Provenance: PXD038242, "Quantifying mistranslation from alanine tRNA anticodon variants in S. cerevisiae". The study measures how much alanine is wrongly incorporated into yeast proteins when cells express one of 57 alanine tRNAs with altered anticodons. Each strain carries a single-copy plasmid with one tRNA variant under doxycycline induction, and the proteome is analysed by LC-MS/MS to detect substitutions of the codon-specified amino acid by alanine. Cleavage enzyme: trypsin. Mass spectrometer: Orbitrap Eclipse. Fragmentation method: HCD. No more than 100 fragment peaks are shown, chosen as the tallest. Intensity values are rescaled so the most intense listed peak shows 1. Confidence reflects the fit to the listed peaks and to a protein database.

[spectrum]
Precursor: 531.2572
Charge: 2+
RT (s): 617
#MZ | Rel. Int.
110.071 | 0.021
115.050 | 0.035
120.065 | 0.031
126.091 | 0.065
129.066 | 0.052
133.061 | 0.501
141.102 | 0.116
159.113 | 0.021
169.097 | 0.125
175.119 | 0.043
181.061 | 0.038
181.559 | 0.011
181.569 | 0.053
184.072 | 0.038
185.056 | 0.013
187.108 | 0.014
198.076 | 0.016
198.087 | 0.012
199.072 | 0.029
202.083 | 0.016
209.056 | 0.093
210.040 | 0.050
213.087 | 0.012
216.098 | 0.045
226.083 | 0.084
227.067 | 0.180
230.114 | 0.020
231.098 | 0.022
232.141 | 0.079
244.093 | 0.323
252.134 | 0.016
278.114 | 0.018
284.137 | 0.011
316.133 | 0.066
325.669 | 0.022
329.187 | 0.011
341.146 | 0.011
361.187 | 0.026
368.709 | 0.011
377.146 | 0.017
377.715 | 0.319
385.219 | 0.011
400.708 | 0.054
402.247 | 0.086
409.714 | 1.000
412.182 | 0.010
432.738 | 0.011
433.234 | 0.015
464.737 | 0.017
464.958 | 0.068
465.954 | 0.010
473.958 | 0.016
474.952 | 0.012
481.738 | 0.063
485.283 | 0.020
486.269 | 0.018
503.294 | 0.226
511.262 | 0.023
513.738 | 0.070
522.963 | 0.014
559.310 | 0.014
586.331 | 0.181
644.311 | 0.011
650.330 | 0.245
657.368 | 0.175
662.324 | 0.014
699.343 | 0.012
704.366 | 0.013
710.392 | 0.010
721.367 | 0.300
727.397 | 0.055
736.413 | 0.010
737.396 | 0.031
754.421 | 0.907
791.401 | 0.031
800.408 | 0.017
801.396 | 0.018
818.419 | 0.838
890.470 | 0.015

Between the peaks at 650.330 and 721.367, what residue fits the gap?
Spacing 71.037 -> alanine (A), residue mass 71.037.

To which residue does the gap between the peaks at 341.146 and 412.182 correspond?
That is a gap of 71.036, so it matches alanine (A) (residue mass 71.037).

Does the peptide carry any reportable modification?
Yes, it bears oxidation on M5 and acetylation on K7.

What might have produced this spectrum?
1) DQPAM(+15.99)TK(+42.01)GR (99%)

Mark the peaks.
126.091 (K(ac)-NH3 immonium) | 141.102 (PA-CO internal) | 169.097 (PA internal) | 175.119 (y1) | 216.098 (a2) | 226.083 (b2-H2O) | 227.067 (b2-NH3) | 232.141 (y2) | 244.093 (b2) | 316.133 (PAM(+15.99) internal) | 325.669 (y5(2+)) | 329.187 (y6-CH4SO(2+)) | 341.146 (b3) | 361.187 (y6(2+)) | 377.715 (y7-CH4SO(2+)) | 385.219 (y3-NH3) | 400.708 (y7-H2O(2+)) | 402.247 (y3) | 409.714 (y7(2+)) | 412.182 (b4) | 464.737 (y8-H2O(2+)) | 485.283 (y4-H2O) | 486.269 (y4-NH3) | 503.294 (y4) | 586.331 (y5-CH4SO) | 644.311 (PAM(+15.99)TK(+42.01)G internal) | 650.330 (y5) | 657.368 (y6-CH4SO) | 721.367 (y6) | 754.421 (y7-CH4SO) | 800.408 (y7-H2O) | 801.396 (y7-NH3) | 818.419 (y7)

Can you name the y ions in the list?
y1, y2, y3, y4, y5, y6 and y7.

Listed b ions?
b2, b3 and b4.

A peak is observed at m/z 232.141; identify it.
m/z 232.141 is labelled y2, which refers to the last 2 residues (GR), charge 1+.